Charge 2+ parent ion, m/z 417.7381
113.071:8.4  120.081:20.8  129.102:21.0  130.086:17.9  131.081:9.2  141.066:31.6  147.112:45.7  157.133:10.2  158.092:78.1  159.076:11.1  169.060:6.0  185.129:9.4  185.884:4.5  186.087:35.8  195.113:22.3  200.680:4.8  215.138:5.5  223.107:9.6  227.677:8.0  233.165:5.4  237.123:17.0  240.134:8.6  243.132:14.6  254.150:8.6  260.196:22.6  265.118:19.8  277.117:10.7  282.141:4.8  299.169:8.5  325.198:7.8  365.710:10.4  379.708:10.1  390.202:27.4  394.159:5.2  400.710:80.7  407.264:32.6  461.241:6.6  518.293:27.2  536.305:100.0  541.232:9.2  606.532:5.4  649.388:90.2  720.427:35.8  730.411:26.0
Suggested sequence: NALEFIK
Probability correct: 99%
Other contenders: n/a
Modified residues: none
Molecular formula: C39H63N9O11
Calculated mass: 833.4647 Da
Precursor error: -3.7 ppm
Matched intensity: 67%
Bonds covered: 6 of 6
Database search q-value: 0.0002
Protein: C-type lectin domain family 12 member A (CLEC12A, Q5QGZ9)
Residues: 175-181
Order not fixed by the main ion series: none
Identified fragments:
113.071:8.4[?]  120.081:20.8[immonium F]  129.102:21.0[y1-H2O]  130.086:17.9[y1-NH3]  131.081:9.2[?]  141.066:31.6[?]  147.112:45.7[y1]  157.133:10.2[internal-AL-CO]  158.092:78.1[a2]  159.076:11.1[?]  169.060:6.0[b2-NH3]  185.129:9.4[internal-AL]  185.884:4.5[?]  186.087:35.8[b2]  195.113:22.3[?]  200.680:4.8[?]  215.138:5.5[internal-LE-CO]  223.107:9.6[?]  227.677:8.0[?]  233.165:5.4[?]  237.123:17.0[?]  240.134:8.6[?]  243.132:14.6[internal-LE]  254.150:8.6[?]  260.196:22.6[y2]  265.118:19.8[?]  277.117:10.7[internal-EF]  282.141:4.8[b3-NH3]  299.169:8.5[b3]  325.198:7.8[y5^2+]  365.710:10.4[?]  379.708:10.1[?]  390.202:27.4[internal-LEF]  394.159:5.2[?]  400.710:80.7[?]  407.264:32.6[y3]  461.241:6.6[internal-ALEF]  518.293:27.2[y4-H2O]  536.305:100.0[y4]  541.232:9.2[?]  606.532:5.4[?]  649.388:90.2[y5]  720.427:35.8[y6]  730.411:26.0[?]

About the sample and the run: Organism(s): Homo sapiens. Sample conditions: material: colon biopsy tissue; clinical group: severe ulcerative colitis; treatment: none (no infliximab history). The digest was prepared with trypsin. Spectra were recorded on Orbitrap Exploris 480 using HCD fragmentation.